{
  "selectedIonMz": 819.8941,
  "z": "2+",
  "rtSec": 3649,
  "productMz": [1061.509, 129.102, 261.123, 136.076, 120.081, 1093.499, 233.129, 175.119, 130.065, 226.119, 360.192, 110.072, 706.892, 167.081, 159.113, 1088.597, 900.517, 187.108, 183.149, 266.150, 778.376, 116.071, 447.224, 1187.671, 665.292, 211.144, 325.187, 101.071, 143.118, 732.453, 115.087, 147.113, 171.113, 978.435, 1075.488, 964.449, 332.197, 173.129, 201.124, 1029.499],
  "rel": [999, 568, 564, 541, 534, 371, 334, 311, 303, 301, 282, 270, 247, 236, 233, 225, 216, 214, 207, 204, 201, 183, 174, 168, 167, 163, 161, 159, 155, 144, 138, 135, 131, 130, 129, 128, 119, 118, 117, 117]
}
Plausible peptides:
1. VSPYVPW(diox)IEETMR (70%)
Assignments:
mz,ion
136.076,imm. Y
1093.499,y8
175.119,y1
360.192,internal-PYV
159.113,a2
187.108,b2
266.150,b3-18
778.376,y6
447.224,b4
665.292,y5
978.435,y7-18
1075.488,y8-18

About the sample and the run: For digestion, trypsin was used. Instrument of acquisition: Q Exactive HF-X.